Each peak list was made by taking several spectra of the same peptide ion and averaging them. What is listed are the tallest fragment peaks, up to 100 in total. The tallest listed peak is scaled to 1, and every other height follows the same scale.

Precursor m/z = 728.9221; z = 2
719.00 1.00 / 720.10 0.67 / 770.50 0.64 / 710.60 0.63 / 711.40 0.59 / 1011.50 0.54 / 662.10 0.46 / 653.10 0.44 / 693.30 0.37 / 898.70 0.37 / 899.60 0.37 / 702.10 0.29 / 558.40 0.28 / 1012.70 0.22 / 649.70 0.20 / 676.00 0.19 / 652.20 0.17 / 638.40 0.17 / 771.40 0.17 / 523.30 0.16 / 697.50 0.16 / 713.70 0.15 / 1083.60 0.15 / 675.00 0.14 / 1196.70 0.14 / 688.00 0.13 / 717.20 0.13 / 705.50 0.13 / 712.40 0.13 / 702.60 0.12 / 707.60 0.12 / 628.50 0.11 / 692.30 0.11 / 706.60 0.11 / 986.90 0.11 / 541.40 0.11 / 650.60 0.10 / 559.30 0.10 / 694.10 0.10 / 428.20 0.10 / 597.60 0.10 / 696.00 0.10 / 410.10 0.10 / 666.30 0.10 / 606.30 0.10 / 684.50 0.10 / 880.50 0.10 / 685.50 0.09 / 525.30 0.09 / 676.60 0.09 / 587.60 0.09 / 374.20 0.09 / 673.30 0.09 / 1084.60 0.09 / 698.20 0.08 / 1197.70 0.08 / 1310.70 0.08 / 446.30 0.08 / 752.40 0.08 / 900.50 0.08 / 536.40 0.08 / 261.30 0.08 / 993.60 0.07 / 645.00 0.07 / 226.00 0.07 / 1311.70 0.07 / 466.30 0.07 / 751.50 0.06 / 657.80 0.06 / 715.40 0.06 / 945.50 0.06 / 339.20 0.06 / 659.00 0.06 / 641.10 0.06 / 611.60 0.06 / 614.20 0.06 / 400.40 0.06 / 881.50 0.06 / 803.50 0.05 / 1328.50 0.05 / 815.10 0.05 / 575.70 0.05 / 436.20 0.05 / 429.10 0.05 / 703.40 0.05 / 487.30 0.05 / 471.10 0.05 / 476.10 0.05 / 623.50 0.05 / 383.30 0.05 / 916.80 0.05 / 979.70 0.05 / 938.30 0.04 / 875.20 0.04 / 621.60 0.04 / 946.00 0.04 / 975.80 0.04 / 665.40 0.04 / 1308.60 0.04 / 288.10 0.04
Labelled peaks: y2 = 261.30, y3 = 374.20, y4 = 487.30, y5 = 558.40, y6 = 673.30, y7 = 770.50, y8 = 898.70, y9 = 1011.50, y13 2+ = 693.30, b5 = 446.30, b6 = 559.30, b11 = 1083.60, b12 = 1196.70, b13 = 1310.70, y7-H2O = 752.40, y9-H2O = 993.60, b5-H2O = 428.20, y5-NH3 or b6-H2O = 541.40, y7 M+1 = 771.40, b11 M+1 = 1084.60, b12 M+1 = 1197.70, b13 M+1 = 1311.70
Match: ASSSIIKPDAILNK (high)
Molecular formula: C64H113N17O21; Calculated mass: 1455.8297 Da; Source protein: Serine/threonine-protein phosphatase 2A activator 1 (rrd1, O36016); Organism: Schizosaccharomyces pombe

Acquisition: The sample originates from Schizosaccharomyces pombe. Which fragmentation method? CID. Fragment masses are of low resolution, good to about 0.5 m/z.